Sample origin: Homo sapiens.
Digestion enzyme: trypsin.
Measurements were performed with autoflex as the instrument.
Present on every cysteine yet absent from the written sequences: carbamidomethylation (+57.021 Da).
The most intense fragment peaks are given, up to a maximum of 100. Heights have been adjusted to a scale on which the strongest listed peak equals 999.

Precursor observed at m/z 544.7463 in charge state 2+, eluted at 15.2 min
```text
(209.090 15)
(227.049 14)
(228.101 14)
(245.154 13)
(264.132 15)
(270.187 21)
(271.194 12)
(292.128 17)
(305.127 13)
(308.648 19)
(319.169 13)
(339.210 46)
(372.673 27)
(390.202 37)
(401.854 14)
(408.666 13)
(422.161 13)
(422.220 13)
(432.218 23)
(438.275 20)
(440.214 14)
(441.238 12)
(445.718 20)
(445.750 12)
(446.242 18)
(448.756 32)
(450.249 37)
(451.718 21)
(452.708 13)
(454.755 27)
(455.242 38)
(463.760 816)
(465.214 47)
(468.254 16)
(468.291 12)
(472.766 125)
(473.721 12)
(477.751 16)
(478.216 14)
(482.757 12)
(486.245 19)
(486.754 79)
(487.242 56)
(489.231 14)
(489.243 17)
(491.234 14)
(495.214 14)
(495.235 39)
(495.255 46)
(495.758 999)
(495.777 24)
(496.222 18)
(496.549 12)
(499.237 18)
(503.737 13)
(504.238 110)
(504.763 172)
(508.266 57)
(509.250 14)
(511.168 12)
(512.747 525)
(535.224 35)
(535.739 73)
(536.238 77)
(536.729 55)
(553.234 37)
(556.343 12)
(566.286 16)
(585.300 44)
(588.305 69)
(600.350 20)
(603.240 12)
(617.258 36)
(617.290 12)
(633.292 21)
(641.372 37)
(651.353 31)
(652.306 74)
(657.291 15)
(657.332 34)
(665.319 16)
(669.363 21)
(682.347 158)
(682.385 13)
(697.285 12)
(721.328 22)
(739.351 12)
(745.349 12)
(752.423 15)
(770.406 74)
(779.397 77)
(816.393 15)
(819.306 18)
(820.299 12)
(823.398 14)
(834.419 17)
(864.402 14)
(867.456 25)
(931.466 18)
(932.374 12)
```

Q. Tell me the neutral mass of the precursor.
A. Neutral mass: 1087.478 Da; formula: (m/z − 1.00728) × 2.

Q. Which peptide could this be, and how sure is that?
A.
1. RLS[+79.9663]VGSSM[+15.9949]R: very strong

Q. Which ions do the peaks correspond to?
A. y2-NH3 = 305.127; b3-H3PO4 = 339.210; y4-CH4SO = 432.218; b4-H3PO4 = 438.275; y4-H2O = 478.216; y5-CH4SO = 489.243; parent-H3PO4²⁺ = 495.758; y4 = 496.222; parent-CH4SO²⁺ = 512.747; y5-H2O = 535.224; parent-H2O²⁺ = 535.739; parent-NH3²⁺ = 536.238; y5 = 553.234; y6-CH4SO = 588.305; y6 = 652.306; b7-H3PO4 = 669.363; y7-H3PO4 = 721.328; b8-H3PO4 = 816.393; y7 = 819.306; y8-H3PO4 = 834.419; y8 = 932.374